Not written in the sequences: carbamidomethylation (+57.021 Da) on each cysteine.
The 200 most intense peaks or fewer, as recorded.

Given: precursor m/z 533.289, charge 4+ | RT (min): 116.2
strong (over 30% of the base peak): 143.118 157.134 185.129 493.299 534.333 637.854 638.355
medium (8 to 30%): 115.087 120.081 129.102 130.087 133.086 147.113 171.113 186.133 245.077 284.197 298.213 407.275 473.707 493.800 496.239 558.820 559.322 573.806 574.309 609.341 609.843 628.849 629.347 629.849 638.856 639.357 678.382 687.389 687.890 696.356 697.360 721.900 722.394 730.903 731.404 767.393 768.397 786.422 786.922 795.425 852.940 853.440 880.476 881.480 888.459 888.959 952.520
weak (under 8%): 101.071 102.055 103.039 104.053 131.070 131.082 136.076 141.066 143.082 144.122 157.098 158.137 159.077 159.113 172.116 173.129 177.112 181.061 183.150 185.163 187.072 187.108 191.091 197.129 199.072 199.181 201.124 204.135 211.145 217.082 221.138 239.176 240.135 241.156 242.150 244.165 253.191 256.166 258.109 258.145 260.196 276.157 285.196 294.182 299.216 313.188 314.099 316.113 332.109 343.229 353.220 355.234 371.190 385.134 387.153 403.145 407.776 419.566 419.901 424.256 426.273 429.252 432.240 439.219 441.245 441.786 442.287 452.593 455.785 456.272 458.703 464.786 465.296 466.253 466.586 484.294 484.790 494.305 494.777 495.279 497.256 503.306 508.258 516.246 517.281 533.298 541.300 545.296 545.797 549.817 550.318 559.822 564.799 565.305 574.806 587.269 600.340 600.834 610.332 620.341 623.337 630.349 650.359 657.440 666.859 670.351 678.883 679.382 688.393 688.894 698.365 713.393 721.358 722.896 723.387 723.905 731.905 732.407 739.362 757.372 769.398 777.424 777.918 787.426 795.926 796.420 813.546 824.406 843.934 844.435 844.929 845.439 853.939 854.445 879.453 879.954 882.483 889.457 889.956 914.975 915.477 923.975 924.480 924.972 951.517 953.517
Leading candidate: GILAADESVGTMGN(+0.98)RLQRIK, probability 0.95
Mods: deamidation on N14 | Theoretical neutral mass: 2129.1263 Da | Share of listed intensity explained: 69% | Backbone bonds with an ion: 16 of 19 | Protein: Fructose-bisphosphate aldolase B (ALDOB, P05062) | Observed mass: 2129.127 Da
Explained peaks:
y1	147.113
y2	260.196
y5	657.440
y6	813.546
y6^2+	407.275
y7^2+	464.786
y8^2+	493.299
y9^2+	558.820
y10^2+	609.341
y11^2+	637.854
y12^2+	687.389
y13^2+	730.903
y14^2+	795.425
y15^2+	852.940
y16^2+	888.459
y17^2+	923.975
b2	171.113
b3	284.197
b4	355.234
b5	426.273
b6	541.300
b8	757.372
y1-H2O	129.102
y1-NH3	130.087
y7-NH3^2+	456.272
y8-NH3^2+	484.790
y10-H2O^2+	600.340
y10-NH3^2+	600.834
y11-H2O^2+	628.849
y12-H2O^2+	678.382
y13-H2O^2+	721.900
y14-H2O^2+	786.422
y15-H2O^2+	843.934
y16-H2O^2+	879.453
y17-H2O^2+	914.975
b8-H2O	739.362
a2	143.118
int AA-CO	115.087
int GT-CO	131.082
int GT-H2O	141.066
int AA	143.082
int VG	157.098
int LA-CO	157.134
int GT	159.077
int SV-CO	159.113
int LA	185.129
int AD	187.072
int SV	187.108
int ES-H2O	199.072
int ES	217.082
int VGT-H2O	240.135
int LQ	242.150
int DE	245.077
int LAA	256.166
int AAD	258.109
int VGT	258.145
int ILA	298.213
int DES-H2O	314.099
int ADE	316.113
int DES	332.109
int LAAD	371.190
int AADE	387.153
int ADES	403.145
imm Q	101.071
imm E	102.055
imm M	104.053
a2 13C	144.122
int LA-CO 13C	158.137
b2 13C	172.116
int LA 13C	186.133
int ILA 13C	299.216
y6^2+ 13C	407.776
y8^2+ 13C	493.800
y8^2+ 13C2	494.305
y9^2+ 13C	559.322
y9^2+ 13C2	559.822
y10^2+ 13C	609.843
y11-H2O^2+ 13C	629.347
y11-H2O^2+ 13C2	629.849
y11-H2O^2+ 13C3	630.349
y11^2+ 13C	638.355
y11^2+ 13C2	638.856
y11^2+ 13C3	639.357
y12-H2O^2+ 13C	678.883
y12-H2O^2+ 13C2	679.382
y12^2+ 13C	687.890
y12^2+ 13C2	688.393
y12^2+ 13C3	688.894
y13^2+ 13C	731.404
y13^2+ 13C2	731.905
y13^2+ 13C3	732.407
y14-H2O^2+ 13C	786.922
y14-H2O^2+ 13C2	787.426
y14^2+ 13C	795.926
y14^2+ 13C2	796.420
y15-H2O^2+ 13C	844.435
y15^2+ 13C	853.440
y15^2+ 13C2	853.939
y15^2+ 13C3	854.445
y16-H2O^2+ 13C	879.954
y16^2+ 13C	888.959
y16^2+ 13C2	889.457
y16^2+ 13C3	889.956
y17-H2O^2+ 13C	915.477
y17^2+ 13C	924.480

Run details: Sampled organism(s): Homo sapiens. Sample details: method: Q Exactive, LC-MS/MS. The digesting enzyme was trypsin. Fragmented using HCD.